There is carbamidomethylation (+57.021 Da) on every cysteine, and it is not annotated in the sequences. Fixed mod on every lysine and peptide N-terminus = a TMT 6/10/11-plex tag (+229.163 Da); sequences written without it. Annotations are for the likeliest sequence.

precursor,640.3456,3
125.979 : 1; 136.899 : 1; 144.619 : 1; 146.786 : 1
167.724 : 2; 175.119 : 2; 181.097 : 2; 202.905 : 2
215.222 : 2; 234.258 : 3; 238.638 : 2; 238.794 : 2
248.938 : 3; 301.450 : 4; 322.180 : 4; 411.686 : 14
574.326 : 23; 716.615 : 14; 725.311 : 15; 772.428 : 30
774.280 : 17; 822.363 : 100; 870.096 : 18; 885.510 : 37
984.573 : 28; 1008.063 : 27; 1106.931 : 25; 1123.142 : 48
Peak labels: {"y1": 175.119, "y6²⁺": 411.686, "b3": 574.326, "y5": 725.311, "b5": 772.428, "y6": 822.363, "b6": 885.510, "b7": 984.573}
Peptide call: NVMPTLVIPAHY[+79.9663]VR
Reliability: 0.99
Other possibilities: nothing close
Modifications: phosphorylation on Y12
Formula: C82[13C]4H141N21[15N]O23PS
Calculated mass: 1918.0103 Da
Matched intensity: 58%
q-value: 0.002
Protein match: Protein FAM171A2 (FAM171A2, A8MVW0)
Position in protein: 535-548
Stretches of unproven order: N1-M3, P4-T5, A10-V13

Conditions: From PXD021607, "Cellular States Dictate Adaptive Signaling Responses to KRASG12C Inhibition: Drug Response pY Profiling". Species of origin: Homo sapiens. Proteins were cut into peptides with trypsin. MS instrument: Q Exactive.